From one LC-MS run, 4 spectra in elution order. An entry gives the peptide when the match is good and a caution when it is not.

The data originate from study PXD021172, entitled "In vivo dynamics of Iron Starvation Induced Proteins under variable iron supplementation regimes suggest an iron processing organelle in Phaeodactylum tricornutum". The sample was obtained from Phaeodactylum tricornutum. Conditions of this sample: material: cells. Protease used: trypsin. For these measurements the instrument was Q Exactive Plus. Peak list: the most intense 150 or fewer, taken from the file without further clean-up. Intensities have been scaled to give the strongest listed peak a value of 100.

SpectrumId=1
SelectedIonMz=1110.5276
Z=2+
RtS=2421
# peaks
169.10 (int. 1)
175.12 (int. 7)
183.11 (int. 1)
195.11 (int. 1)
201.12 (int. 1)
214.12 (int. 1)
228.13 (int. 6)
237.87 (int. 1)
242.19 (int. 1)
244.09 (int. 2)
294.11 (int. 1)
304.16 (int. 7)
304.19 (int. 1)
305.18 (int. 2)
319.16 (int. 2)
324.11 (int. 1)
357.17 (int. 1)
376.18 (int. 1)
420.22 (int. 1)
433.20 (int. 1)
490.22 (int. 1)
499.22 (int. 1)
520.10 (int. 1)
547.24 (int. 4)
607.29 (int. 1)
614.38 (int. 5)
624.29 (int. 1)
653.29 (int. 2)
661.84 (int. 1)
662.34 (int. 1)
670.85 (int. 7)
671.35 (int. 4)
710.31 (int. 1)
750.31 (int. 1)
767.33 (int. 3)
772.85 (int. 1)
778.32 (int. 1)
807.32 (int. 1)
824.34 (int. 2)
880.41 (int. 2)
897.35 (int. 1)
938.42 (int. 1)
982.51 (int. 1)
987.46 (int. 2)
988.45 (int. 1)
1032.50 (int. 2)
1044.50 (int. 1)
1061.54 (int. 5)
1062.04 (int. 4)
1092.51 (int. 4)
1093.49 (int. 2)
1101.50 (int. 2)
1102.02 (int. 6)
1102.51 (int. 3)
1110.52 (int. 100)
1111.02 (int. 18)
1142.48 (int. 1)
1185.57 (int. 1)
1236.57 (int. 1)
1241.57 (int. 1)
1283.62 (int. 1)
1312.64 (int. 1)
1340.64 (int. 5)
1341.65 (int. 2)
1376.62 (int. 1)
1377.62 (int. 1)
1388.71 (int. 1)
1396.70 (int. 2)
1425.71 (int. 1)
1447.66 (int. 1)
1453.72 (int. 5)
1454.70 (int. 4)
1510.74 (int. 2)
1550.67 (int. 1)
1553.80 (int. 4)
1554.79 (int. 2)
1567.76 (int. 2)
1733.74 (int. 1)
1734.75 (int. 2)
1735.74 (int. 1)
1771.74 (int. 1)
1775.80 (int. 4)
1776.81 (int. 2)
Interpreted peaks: b2 228.13, int. NLE 357.17, y3 376.18, y4 490.22, b5-18 624.29, y5 653.29, y6-17 750.31, y6 767.33, y7 880.41, precursor-18^2 1101.50, precursor-17^2 1102.02, precursor-17^2 13C 1102.51, precursor^2 1110.52, precursor^2 13C 1111.02, b10 1241.57, a11 1312.64, b11 1340.64, b11 13C 1341.65, y12-17 1447.66, b12 1453.72, b13 1567.76, y14-17 1733.74, y14-17 13C 1734.75, y14-17 13C2 1735.74
Top candidate: LNLED[+57.0215]NDRDVVINYNNDK
Reliability: speculative
Could also be: LNLE[+57.0215]DNDRDVVINYNNDK (speculative); LNLEDNDRD[+57.0215]VVINYNNDK (speculative); LNLEDND[+57.0215]RDVVINYNNDK (speculative)
The site of the modification is ambiguous.
Measured neutral mass: 2219.041 Da

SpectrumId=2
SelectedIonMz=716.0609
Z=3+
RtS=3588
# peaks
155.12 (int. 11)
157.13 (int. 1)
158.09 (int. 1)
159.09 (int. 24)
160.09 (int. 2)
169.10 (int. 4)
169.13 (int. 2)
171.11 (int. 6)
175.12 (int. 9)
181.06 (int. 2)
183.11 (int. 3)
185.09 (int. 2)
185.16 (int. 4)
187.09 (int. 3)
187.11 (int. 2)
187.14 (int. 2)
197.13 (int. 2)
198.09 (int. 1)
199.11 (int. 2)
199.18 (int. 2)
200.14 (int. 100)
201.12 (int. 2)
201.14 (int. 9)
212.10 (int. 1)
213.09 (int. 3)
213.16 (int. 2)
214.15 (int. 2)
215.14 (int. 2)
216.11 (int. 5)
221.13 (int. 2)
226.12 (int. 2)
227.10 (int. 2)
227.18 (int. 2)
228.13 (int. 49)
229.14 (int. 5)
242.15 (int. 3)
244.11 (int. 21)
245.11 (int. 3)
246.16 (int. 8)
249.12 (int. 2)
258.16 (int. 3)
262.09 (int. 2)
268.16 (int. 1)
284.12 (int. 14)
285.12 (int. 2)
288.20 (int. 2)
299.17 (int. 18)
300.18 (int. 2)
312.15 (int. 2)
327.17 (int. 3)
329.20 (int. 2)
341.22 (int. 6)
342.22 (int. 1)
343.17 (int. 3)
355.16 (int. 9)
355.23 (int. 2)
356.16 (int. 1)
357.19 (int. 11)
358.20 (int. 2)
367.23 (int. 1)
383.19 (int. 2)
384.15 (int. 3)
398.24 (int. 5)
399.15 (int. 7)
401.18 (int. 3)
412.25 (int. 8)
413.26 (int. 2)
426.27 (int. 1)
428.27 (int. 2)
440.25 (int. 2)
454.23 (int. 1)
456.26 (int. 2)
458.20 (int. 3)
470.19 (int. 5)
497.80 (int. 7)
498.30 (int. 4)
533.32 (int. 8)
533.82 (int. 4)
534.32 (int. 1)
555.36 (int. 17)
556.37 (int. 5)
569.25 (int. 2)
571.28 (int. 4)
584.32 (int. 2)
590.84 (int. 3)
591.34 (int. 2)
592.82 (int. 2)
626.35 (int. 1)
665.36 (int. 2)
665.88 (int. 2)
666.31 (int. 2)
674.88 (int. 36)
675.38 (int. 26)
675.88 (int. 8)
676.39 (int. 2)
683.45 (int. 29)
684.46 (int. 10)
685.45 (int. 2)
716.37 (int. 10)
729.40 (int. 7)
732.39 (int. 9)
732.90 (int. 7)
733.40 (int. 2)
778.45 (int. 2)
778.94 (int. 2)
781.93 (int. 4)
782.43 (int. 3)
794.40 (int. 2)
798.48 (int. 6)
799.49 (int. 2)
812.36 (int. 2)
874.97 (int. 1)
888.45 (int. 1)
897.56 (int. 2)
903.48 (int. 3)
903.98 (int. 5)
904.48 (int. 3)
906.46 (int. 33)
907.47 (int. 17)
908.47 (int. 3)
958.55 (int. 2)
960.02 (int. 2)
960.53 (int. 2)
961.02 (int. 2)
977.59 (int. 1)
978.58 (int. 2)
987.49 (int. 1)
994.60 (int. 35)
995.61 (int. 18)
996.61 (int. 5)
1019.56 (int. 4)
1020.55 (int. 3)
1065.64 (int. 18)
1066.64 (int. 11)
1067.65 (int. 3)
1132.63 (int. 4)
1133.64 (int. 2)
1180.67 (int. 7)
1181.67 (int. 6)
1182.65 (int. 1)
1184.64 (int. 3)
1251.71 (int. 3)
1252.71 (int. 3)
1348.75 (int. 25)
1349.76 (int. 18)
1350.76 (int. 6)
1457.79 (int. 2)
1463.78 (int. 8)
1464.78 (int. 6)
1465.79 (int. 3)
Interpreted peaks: y1-17 158.09, imm(W) 159.09, imm(W) 13C 160.09, int. PA 169.10, int. PV-28 169.13, int. IG 171.11, y1 175.12, int. DP-28 185.09, int. VI-28 185.16, int. PV 197.13, int. LL-28 199.18, a2 200.14, a2 13C 201.14, int. DP 213.09, int. VI 213.16, int. GW-28 216.11, int. LL 227.18, b2 228.13, b2 13C 229.14, int. GW 244.11, int. GW 13C 245.11, int. APV 268.16, int. DPA 284.12, int. DPA 13C 285.12, y2 288.20, b3 341.22, b3 13C 342.22, int. GWV 343.17, int. PADA 355.16, int. PADA 13C 356.16, int. IGW 357.19, int. IGW 13C 358.20, int. VDPA 383.19, b4 398.24, int. DPAD 399.15, int. WVD 401.18, int. PVDK 440.25, int. VIGW 456.26, int. GWVD 458.20, y9^2 497.80, y9^2 13C 498.30, y10^2 533.32, y10^2 13C 533.82, y10^2 13C2 534.32, y5 555.36, y5 13C 556.37, b5 584.32, y11^2 590.84, y11^2 13C 591.34, y12^2 626.35, y13-18^2 665.88, y13^2 674.88, y13^2 13C 675.38, y13^2 13C2 675.88, y6 683.45, y6 13C 684.46, y6 13C2 685.45, y14^2 732.39, y14^2 13C 732.90, y14^2 13C2 733.40, y15^2 781.93, y15^2 13C 782.43, y7 798.48, y16^2 874.97, y17^2 903.48, y17^2 13C 903.98, y17^2 13C2 904.48, y18^2 960.02, y18^2 13C 960.53, y18^2 13C2 961.02, y9 994.60, y9 13C 995.61, y9 13C2 996.61, y10 1065.64, y10 13C 1066.64, y10 13C2 1067.65, y11 1180.67, y11 13C 1181.67, y12 1251.71, y12 13C 1252.71, y13 1348.75, y13 13C 1349.76, y13 13C2 1350.76, y14 1463.78, y14 13C 1464.78, y14 13C2 1465.79
Top candidate: [+57.0215]-AVIGWVDPADAPVDKPGLLR
Reliability: fair
Measured neutral mass: 2145.161 Da

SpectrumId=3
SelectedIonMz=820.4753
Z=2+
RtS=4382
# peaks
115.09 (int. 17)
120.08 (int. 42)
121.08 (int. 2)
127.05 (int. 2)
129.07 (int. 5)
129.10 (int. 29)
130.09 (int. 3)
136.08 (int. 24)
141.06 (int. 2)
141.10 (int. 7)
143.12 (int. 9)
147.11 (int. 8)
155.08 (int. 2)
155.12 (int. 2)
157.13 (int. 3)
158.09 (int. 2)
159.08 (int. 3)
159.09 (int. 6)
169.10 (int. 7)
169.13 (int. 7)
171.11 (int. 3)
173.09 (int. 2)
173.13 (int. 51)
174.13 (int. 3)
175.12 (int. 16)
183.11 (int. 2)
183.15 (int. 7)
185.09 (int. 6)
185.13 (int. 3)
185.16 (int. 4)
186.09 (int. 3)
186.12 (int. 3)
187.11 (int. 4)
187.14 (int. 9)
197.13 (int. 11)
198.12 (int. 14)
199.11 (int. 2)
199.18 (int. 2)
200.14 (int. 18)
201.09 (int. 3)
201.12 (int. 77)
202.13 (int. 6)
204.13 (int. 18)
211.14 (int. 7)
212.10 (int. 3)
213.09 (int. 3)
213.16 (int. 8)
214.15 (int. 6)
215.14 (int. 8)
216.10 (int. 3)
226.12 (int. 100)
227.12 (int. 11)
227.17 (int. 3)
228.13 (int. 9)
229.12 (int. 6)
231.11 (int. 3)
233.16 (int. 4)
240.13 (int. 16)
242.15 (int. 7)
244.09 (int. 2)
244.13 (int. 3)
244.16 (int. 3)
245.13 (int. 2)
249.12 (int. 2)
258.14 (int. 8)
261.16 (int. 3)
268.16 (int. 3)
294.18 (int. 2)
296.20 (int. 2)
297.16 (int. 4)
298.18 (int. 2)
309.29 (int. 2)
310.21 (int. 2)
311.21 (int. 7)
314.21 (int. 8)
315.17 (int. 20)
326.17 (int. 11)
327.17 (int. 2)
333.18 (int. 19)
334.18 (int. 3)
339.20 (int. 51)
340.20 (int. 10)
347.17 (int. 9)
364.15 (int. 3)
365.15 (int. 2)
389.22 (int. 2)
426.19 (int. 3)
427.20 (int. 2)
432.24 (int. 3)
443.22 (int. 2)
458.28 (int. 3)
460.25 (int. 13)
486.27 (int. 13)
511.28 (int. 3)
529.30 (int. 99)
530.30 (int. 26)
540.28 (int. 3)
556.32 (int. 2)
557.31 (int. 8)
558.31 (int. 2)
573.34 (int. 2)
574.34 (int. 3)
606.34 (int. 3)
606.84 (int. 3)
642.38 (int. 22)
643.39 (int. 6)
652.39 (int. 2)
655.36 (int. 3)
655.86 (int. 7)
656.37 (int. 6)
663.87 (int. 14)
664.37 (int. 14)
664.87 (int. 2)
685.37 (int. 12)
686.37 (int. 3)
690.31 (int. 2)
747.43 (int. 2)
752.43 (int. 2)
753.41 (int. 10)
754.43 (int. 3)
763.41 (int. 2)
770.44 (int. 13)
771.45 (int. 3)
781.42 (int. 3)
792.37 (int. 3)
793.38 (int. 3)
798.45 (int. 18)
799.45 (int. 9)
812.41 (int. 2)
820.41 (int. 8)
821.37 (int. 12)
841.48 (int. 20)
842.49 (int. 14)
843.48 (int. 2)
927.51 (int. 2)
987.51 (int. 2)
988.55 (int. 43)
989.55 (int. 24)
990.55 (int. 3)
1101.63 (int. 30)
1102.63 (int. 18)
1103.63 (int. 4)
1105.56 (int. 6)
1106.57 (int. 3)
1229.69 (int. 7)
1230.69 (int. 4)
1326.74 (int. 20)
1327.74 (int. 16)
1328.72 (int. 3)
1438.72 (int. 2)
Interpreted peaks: imm(F) 120.08, imm(F) 13C 121.08, y1-18 129.10, y1-17 130.09, y1 147.11, int. PV-28 169.13, a2 173.13, a2 13C 174.13, b2-18 183.11, int. LP-28 183.15, int. PV 197.13, int. PQ-28 198.12, int. LL-28 199.18, b2 201.12, b2 13C 202.13, int. LP 211.14, int. QI-28 214.15, int. PQ 226.12, int. PQ 13C 227.12, int. LL 227.17, int. IF-28 233.16, int. QI 242.15, int. IF 261.16, b3-18 296.20, int. LPV 310.21, b3 314.21, y2-18 315.17, y2 333.18, y2 13C 334.18, int. LPQ 339.20, int. LPQ 13C 340.20, int. FAQ 347.17, int. QIF 389.22, y3 432.24, int. QIFA 460.25, y8-17^2 486.27, y4-18 511.28, y4 529.30, y4 13C 530.30, int. PQIFA 557.31, int. PQIFA 13C 558.31, y10-18^2 606.34, y10-18^2 13C 606.84, y5 642.38, y5 13C 643.39, b6 652.39, y11-17^2 655.36, y11^2 663.87, y11^2 13C 664.37, y11^2 13C2 664.87, int. PQIFAQ 685.37, int. PQIFAQ 13C 686.37, y6-18 752.43, y6-17 753.41, y6 770.44, y7 841.48, y7 13C 842.49, y8 988.55, y8 13C 989.55, y8 13C2 990.55, y9 1101.63, y9 13C 1102.63, y9 13C2 1103.63, y10 1229.69, y10 13C 1230.69, y11 1326.74, y11 13C 1327.74
Top candidate: SLLPQIFAQLPVE[+57.0215]K
Reliability: fair
Measured neutral mass: 1638.936 Da

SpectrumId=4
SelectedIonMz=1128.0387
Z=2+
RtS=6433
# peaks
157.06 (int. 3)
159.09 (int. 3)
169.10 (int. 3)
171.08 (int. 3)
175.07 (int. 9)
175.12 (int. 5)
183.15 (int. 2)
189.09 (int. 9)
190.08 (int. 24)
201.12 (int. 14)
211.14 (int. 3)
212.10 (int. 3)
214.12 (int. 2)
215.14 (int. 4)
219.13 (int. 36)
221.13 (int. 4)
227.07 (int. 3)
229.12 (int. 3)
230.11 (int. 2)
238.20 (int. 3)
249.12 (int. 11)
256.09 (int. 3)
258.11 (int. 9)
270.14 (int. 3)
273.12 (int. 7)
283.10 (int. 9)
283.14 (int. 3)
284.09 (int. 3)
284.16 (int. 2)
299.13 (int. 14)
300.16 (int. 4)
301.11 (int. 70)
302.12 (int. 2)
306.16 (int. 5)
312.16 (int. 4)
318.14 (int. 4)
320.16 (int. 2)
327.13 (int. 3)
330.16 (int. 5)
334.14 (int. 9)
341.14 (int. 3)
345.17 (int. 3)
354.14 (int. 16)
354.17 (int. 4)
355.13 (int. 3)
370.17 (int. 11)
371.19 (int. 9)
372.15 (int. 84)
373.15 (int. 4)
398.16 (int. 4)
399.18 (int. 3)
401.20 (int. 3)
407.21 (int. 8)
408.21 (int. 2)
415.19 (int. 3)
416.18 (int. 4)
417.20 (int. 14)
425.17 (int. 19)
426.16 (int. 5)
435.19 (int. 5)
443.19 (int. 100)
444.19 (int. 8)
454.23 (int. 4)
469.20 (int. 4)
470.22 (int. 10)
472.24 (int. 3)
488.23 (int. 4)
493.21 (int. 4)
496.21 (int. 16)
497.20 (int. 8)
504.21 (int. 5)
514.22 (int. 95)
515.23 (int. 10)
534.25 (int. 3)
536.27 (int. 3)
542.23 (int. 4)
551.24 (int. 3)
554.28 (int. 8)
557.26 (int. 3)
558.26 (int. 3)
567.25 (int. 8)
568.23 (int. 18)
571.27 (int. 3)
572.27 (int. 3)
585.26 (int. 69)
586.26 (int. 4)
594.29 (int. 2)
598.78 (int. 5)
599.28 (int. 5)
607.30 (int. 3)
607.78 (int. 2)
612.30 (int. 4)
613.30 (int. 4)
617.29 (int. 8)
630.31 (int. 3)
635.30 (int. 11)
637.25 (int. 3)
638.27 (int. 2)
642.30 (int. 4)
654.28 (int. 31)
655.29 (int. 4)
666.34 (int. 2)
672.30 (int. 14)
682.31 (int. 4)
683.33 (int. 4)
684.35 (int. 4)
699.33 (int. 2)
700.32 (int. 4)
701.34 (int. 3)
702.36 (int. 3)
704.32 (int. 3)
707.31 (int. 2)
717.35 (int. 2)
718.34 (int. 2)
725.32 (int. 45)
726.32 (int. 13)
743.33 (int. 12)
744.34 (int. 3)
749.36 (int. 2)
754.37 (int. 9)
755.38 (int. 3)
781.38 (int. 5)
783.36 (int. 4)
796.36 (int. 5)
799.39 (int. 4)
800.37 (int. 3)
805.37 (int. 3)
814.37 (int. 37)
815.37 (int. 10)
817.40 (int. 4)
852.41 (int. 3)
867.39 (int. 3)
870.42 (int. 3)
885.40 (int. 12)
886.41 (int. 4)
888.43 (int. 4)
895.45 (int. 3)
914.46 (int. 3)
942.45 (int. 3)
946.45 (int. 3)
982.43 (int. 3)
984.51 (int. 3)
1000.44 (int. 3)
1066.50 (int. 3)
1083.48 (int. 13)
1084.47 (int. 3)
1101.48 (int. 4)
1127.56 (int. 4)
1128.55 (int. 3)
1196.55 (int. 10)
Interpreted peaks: int. SS-18 157.06, int. ST-18 171.08, int. SS 175.07, int. ST 189.09, y2-18 201.12, int. AAS-18 212.10, int. AAA 214.12, int. TI 215.14, y2 219.13, int. FT-28 221.13, int. LD 229.12, int. AAS 230.11, int. FT 249.12, int. AAD 258.11, a2 273.12, b2-18 283.10, b2-17 284.09, b2 301.11, b2 13C 302.12, y3 306.16, int. DTI-18 312.16, int. AFT 320.16, int. DTI 330.16, int. DAF 334.14, b3-18 354.14, b3-17 355.13, b3 372.15, b3 13C 373.15, int. ADTI 401.20, y4 407.21, y4 13C 408.21, a4 415.19, int. DTIS 417.20, b4-17 426.16, int. DAFT 435.19, b4 443.19, b4 13C 444.19, b5-18 496.21, b5-17 497.20, b5 514.22, b5 13C 515.23, y5-18 536.27, y5 554.28, b6-18 567.25, b6-17 568.23, b6 585.26, b6 13C 586.26, b7-18 654.28, b7-18 13C 655.29, b8-18 725.32, b8-18 13C 726.32, b8 743.33, b9-18 796.36, b9 814.37, b9 13C 815.37, b10-18 867.39, b10 885.40, b10 13C 886.41, b12 1101.48, b13-18 1196.55
Top candidate: [+57.0215]-DQAAAASAAADTISTLDAFTSSL
Reliability: fair
Measured neutral mass: 2254.063 Da